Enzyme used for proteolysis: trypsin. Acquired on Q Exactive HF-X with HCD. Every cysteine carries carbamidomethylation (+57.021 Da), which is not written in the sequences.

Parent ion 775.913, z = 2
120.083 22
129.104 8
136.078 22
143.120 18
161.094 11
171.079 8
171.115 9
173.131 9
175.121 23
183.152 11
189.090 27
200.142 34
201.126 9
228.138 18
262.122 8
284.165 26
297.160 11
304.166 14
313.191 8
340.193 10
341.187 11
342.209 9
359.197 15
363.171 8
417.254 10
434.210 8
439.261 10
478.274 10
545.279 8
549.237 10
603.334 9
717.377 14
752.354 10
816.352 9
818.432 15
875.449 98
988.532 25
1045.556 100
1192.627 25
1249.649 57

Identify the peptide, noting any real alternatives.
TSLGFGLGTNWIER
Assignment confidence: confident, 99%
Also possible: none found

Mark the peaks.
| m/z | ion |
|---|---|
| 120.083 | imm(F) |
| 143.120 | internal LG-CO |
| 161.094 | a2 |
| 171.079 | b2-H2O |
| 171.115 | internal LG |
| 173.131 | internal SL-CO |
| 175.121 | y1 |
| 189.090 | b2 |
| 201.126 | internal SL |
| 228.138 | internal GLG |
| 262.122 | internal GFG |
| 284.165 | b3-H2O |
| 304.166 | y2 |
| 341.187 | b4-H2O |
| 359.197 | b4 |
| 417.254 | y3 |
| 545.279 | b6-H2O |
| 603.334 | y4 |
| 717.377 | y5 |
| 818.432 | y6 |
| 875.449 | y7 |
| 988.532 | y8 |
| 1045.556 | y9 |
| 1192.627 | y10 |
| 1249.649 | y11 |

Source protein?
Anaerobic ribonucleoside-triphosphate reductase (nrdD, A0AAW8RA75, Carnobacterium divergens), residues 315 to 328 (shared; other genes: 1).

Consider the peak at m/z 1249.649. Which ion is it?
m/z 1249.649 is due to y11, that is, the last 11 residues (GFGLGTNWIER), charge 1+.

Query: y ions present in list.
y1, y2, y3, y4, y5, y6, y7, y8, y9, y10 and y11.

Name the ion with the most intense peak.
The ion at m/z 1045.556 is y9, corresponding to the last 9 residues (GLGTNWIER), charge 1+.